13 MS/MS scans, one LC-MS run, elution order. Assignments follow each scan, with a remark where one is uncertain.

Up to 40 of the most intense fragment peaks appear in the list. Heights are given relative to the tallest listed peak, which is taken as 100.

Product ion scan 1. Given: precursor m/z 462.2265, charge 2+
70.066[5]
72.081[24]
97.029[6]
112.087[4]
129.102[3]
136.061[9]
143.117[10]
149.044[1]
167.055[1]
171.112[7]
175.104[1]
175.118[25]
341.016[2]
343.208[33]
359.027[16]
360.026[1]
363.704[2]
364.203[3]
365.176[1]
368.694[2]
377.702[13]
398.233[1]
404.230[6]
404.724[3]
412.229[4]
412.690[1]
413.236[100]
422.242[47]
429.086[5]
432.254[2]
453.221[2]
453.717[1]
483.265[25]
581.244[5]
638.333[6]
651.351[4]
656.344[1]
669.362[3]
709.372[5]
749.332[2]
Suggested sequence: RSVT(ph)GAPR
Conf.: tentative
Lower-ranked matches: RS(ph)VTGAPR - doubtful; VAS(ph)RSPAR - doubtful
Neutral mass: 922.438 Da
Fragment assignments (first sequence):
immonium P 70.066
immonium V 72.081
immonium R-NH3 112.087
y1 175.118
b3 343.208
p-H3PO4++ 413.236
p-H2O++ 453.221
p-NH3++ 453.717
b5-H3PO4 483.265
b5 581.244
b7-H3PO4 651.351
y7-H3PO4 669.362
b7 749.332

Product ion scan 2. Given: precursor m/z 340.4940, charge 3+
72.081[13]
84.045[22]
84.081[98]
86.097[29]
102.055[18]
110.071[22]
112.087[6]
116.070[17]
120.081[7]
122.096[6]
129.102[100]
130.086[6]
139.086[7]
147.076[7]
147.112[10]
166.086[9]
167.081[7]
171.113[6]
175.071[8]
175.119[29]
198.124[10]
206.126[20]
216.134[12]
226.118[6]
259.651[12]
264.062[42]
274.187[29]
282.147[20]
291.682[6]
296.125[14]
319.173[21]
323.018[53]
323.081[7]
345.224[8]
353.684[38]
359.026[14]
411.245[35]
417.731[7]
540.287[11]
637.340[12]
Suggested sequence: SKS(ph)PEHVR
Conf.: confident
Share of listed intensity explained: 50% | Cleavages seen: 6 of 7 | Neutral mass: 1018.460 Da
Fragment assignments:
immonium V 72.081
immonium E-H2O 84.045
immonium K-NH3 84.081
immonium E 102.055
immonium H 110.071
immonium R-NH3 112.087
y1 175.119
b2-H2O 198.124
y3++ 206.126
b2 216.134
y2 274.187
y5++ 319.173
y6-H3PO4++ 353.684
y3 411.245
y7-H3PO4++ 417.731
y4 540.287
y5 637.340

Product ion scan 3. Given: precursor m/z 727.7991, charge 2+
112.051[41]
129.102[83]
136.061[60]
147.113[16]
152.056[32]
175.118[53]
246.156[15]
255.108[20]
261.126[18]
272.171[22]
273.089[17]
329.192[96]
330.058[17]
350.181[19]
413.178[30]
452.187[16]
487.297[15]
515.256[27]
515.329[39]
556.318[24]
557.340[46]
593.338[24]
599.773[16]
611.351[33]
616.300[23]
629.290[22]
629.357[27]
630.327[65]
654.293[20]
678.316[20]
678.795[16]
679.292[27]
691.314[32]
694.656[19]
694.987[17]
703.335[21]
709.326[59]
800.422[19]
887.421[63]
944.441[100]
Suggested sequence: TGS(ph)GQGPSSTGEPGR
Conf.: fairly confident
Lower-ranked matches: T(ph)GSGQGPSSTGEPGR - doubtful
Same sequence; the site is what is uncertain.
Share of listed intensity explained: 32% | Cleavages seen: 7 of 14 | Organism: Macaca mulatta | Neutral mass: 1453.584 Da
Fragment assignments (first sequence):
y1 175.118
y3 329.192
b5-H3PO4 413.178
y5 515.256
y13-H3PO4++ 599.773
y6 616.300
y7 703.335
y9 887.421
y10 944.441

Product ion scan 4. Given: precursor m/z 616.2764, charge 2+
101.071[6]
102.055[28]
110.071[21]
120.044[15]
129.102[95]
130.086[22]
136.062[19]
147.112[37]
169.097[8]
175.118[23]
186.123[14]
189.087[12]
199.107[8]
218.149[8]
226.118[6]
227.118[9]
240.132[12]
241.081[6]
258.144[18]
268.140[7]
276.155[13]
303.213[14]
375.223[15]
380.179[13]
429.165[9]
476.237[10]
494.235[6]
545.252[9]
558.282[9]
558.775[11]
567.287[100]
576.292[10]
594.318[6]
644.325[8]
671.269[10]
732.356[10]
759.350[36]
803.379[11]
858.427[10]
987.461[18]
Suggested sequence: (pyro)-QRAHS(ph)VDVEK
Conf.: confident
Share of listed intensity explained: 68% | Cleavages seen: 5 of 9 | Neutral mass: 1230.538 Da
Fragment assignments:
immonium Q 101.071
immonium E 102.055
immonium H 110.071
y1-H2O 129.102
y1-NH3 130.086
y1 147.112
y2-H2O 258.144
b2 268.140
y2 276.155
y3 375.223
b7-H3PO4++ 380.179
b7++ 429.165
b4 476.237
b9-H3PO4++ 494.235
b5-H3PO4 545.252
p-H3PO4++ 567.287
b6-H3PO4 644.325
b7-H3PO4 759.350
b8-H3PO4 858.427
b9-H3PO4 987.461

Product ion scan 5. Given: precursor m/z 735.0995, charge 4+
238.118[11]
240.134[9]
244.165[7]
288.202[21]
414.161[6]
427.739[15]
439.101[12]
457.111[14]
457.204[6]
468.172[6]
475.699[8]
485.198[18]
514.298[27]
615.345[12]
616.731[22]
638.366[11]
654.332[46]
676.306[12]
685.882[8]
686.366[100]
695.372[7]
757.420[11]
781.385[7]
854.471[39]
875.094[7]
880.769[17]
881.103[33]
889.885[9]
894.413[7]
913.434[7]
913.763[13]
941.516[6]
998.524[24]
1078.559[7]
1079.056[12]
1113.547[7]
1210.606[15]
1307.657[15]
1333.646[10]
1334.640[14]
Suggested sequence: AQPSDNAPAKGNKS(ph)PSPPDGSPAATPEIR
Conf.: tentative
Lower-ranked matches: AQPSDNAPAKGNKSPS(ph)PPDGSPAATPEIR - doubtful
Same sequence; the site is what is uncertain.
Neutral mass: 2936.369 Da
Fragment assignments (first sequence):
internal APA 240.134
y2 288.202
internal PSDN 414.161
y8++ 427.739
internal PSDNA 485.198
y4 514.298
y5 615.345
y13++ 654.332
y7 757.420
y8 854.471
y27+++ 913.434
y27+++ iso1 913.763
y10 998.524
y22-H3PO4++ 1078.559
y22-H3PO4++ iso1 1079.056
y11 1113.547
y12 1210.606
y13 1307.657

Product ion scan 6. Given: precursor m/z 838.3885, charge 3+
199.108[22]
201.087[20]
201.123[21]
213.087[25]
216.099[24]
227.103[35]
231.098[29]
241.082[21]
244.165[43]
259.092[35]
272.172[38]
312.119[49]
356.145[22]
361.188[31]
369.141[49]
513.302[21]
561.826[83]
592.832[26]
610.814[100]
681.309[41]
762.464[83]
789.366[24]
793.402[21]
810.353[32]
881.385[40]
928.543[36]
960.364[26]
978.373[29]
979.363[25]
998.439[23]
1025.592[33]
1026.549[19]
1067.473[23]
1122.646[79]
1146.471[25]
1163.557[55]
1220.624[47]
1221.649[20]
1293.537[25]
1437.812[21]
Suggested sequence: SGDSSGSGSGGAAPAFPPPS(ph)PPAPRPK
Conf.: fairly confident
Share of listed intensity explained: 46% | Cleavages seen: 5 of 26 | Organism: Macaca mulatta | Neutral mass: 2512.144 Da
Fragment assignments:
y2 244.165
y10-H3PO4++ 513.302
y11-H3PO4++ 561.826
y11++ 610.814
y7 762.464
y9-H3PO4 928.543
b13-H2O 960.364
b13 978.373
y10-H3PO4 1025.592
y11-H3PO4 1122.646
b15 1146.471
y11 1220.624
b16 1293.537
y14-H3PO4 1437.812

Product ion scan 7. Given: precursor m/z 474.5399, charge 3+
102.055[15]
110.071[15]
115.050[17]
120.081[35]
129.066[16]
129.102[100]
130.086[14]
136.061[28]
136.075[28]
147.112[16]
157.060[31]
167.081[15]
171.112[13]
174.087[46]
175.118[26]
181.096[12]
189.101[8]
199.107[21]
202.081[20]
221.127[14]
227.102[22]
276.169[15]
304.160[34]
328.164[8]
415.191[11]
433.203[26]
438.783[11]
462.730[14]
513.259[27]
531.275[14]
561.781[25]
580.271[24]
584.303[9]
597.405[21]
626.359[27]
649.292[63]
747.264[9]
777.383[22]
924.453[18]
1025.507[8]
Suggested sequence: NSPTFKS(ph)FEER
Conf.: confident
Share of listed intensity explained: 54% | Cleavages seen: 6 of 10 | Neutral mass: 1420.598 Da
Fragment assignments:
immonium E 102.055
immonium F 120.081
internal PT-CO 171.112
a2 174.087
y1 175.118
internal PT-H2O 181.096
internal PT 199.107
b2 202.081
internal FK 276.169
y2 304.160
y3-H2O 415.191
y3 433.203
y7-H3PO4++ 462.730
y8-H3PO4++ 513.259
y9-H3PO4++ 561.781
y4 580.271
y5-H3PO4 649.292
y5 747.264
y6-H3PO4 777.383
y7-H3PO4 924.453
y8-H3PO4 1025.507

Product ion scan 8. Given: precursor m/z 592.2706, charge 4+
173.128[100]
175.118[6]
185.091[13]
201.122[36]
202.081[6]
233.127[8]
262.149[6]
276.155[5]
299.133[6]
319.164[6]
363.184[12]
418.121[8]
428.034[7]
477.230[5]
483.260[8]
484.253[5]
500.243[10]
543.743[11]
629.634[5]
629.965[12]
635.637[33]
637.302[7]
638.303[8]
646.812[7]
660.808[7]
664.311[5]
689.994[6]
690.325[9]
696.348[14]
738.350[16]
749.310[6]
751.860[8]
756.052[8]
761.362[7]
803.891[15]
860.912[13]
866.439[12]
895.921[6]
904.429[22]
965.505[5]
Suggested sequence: SLYPSNSQVS(ph)EEVKTHHSEK
Conf.: confident
Share of listed intensity explained: 62% | Cleavages seen: 8 of 19 | Neutral mass: 2365.053 Da
Fragment assignments:
a2 173.128
internal PS 185.091
b2 201.122
internal SN 202.081
y2 276.155
internal PSN 299.133
y3 363.184
y8++ 483.260
y4 500.243
y5 637.302
y11-H3PO4++ 646.812
y12-H3PO4++ 696.348
y6 738.350
y14-H3PO4++ 803.891
y15-H3PO4++ 860.912
y7 866.439
y16-H3PO4++ 904.429
y8 965.505

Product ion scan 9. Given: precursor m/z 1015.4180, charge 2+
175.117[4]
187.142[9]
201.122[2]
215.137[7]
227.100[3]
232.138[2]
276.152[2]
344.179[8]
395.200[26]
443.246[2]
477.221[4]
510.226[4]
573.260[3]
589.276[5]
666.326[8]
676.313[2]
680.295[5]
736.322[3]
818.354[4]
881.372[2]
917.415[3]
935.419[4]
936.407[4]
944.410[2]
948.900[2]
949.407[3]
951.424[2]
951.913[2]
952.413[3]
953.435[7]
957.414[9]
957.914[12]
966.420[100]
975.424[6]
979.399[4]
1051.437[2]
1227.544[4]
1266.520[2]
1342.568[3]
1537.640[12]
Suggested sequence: GLGS(ph)FEYQDTADRDYGR
Conf.: confident
Share of listed intensity explained: 68% | Cleavages seen: 8 of 16 | Neutral mass: 2028.821 Da
Fragment assignments:
y1 175.117
y2 232.138
y3 395.200
y8++ 477.221
y4 510.226
b6-H3PO4 573.260
y5 666.326
y11++ 680.295
b7-H3PO4 736.322
y13++ 818.354
y15-H3PO4++ 881.372
y8-H2O 935.419
y8-NH3 936.407
y8 953.435
p-H3PO4++ 966.420
b9-H3PO4 979.399
y9-NH3 1051.437
b12-H3PO4 1266.520
b14-H3PO4 1537.640

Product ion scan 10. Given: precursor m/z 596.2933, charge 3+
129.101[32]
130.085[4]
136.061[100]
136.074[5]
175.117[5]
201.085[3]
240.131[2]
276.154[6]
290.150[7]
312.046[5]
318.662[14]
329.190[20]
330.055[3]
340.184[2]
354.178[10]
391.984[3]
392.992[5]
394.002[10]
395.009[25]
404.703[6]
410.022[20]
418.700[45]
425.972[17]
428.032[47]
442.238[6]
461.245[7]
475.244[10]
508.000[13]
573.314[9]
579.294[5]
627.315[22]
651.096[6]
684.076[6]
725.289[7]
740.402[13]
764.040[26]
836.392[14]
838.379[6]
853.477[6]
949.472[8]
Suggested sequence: ARVDHGAEIITQS(ph)PGR
Conf.: fairly confident
Lower-ranked matches: ARVDHGAEIIT(ph)QSPGR - doubtful
Same sequence; the site is what is uncertain.
Share of listed intensity explained: 35% | Cleavages seen: 9 of 15 | Neutral mass: 1785.858 Da
Fragment assignments (first sequence):
y1 175.117
b5++ 290.150
b6++ 318.662
y3 329.190
b7++ 354.178
b8++ 418.700
b4 442.238
b9++ 475.244
b5 579.294
y6-H3PO4 627.315
y6 725.289
y7-H3PO4 740.402
b8 836.392
y7 838.379
y8-H3PO4 853.477
b9 949.472

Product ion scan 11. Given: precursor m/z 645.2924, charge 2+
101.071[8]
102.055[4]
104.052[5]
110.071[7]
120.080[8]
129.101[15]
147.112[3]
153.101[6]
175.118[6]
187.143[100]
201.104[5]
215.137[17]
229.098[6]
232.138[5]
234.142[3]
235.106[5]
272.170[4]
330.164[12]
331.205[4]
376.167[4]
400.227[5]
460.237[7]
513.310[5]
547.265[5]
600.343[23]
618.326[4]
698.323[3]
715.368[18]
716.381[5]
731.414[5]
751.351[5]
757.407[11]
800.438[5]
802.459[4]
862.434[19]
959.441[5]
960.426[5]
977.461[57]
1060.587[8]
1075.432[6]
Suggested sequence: TIDFDSLS(ph)VGR
Conf.: confident
Share of listed intensity explained: 68% | Cleavages seen: 6 of 10 | Neutral mass: 1288.570 Da
Fragment assignments:
immonium F 120.080
y1 175.118
a2 187.143
b2 215.137
y2 232.138
b3 330.164
y3 331.205
y4-H3PO4 400.227
y5-H3PO4 513.310
y6-H3PO4 600.343
y6 698.323
y7-H3PO4 715.368
y8-H3PO4 862.434
y8 960.426
y9-H3PO4 977.461
y9 1075.432

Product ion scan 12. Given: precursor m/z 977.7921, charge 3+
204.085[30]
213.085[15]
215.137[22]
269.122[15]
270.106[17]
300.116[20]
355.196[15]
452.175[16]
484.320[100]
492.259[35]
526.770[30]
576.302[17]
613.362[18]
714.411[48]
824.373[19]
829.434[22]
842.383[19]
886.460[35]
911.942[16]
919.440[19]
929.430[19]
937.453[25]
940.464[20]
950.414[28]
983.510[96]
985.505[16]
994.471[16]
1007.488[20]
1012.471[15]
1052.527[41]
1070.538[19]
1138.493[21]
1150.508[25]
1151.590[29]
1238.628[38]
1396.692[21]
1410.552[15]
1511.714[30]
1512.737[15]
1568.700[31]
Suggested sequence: TLSAEGPDALGPNVDGTSVS(ph)PGDTEPVIR
Conf.: fairly confident
Share of listed intensity explained: 70% | Cleavages seen: 9 of 28 | Neutral mass: 2930.354 Da
Fragment assignments:
internal PD 213.085
b2 215.137
internal GPN 269.122
internal GPD 270.106
b4-H2O 355.196
y4 484.320
y9++ 492.259
y10-H3PO4++ 526.770
y11-H3PO4++ 576.302
y5 613.362
y6 714.411
b9-H2O 824.373
y7 829.434
b9 842.383
y8 886.460
b10-H2O 937.453
y9 983.510
b11-H2O 994.471
y10-H3PO4 1052.527
y10 1150.508
y11-H3PO4 1151.590
y12-H3PO4 1238.628
y14-H3PO4 1396.692
y15-H3PO4 1511.714

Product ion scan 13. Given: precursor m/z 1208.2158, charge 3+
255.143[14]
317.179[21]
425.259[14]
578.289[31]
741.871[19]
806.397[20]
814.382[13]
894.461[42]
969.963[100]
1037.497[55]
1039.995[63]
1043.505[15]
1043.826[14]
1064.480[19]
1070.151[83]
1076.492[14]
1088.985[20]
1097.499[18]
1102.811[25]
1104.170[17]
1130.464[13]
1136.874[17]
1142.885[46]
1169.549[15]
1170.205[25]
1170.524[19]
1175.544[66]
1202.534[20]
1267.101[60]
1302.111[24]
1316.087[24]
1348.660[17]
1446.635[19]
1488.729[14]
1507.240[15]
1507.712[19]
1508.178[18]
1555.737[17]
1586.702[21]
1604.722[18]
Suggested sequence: SKTPPSNLS(ph)PIEDAS(ph)PTEELRQAAEMEELHR
Conf.: leaning
Lower-ranked matches: SKTPPS(ph)NLSPIEDAS(ph)PTEELRQAAEMEELHR - doubtful
Same sequence; the site is what is uncertain.
Neutral mass: 3621.626 Da
Fragment assignments (first sequence):
b3 317.179
y3 425.259
y12++ 741.871
y13++ 806.397
y6 814.382
b9-H3PO4 894.461
y16++ 969.963
y18-H3PO4++ 1039.995
y18++ 1088.985
y19-H3PO4++ 1097.499
y28+++ 1102.811
p-H3PO4+++ 1175.544
p-NH3+++ 1202.534
y22-H3PO4++ 1267.101
y22++ 1316.087
b13-H3PO4 1348.660
b13 1446.635
b15-H3PO4 1586.702
y28-H3PO4++ 1604.722

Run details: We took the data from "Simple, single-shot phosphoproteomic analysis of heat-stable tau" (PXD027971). The study's record names Macaca mulatta and Rattus norvegicus. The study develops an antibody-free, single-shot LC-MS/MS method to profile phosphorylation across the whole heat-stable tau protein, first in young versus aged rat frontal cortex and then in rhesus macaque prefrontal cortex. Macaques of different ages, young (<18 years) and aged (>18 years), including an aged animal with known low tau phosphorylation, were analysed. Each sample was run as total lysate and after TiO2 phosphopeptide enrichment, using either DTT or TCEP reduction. Sample conditions: material: dorsolateral prefrontal cortex; time: 25.3 years of age; age group: aged; extract: heat-stable fraction, TiO2 phosphopeptide enrichment. Proteolysis was carried out with trypsin. Acquired on Q Exactive.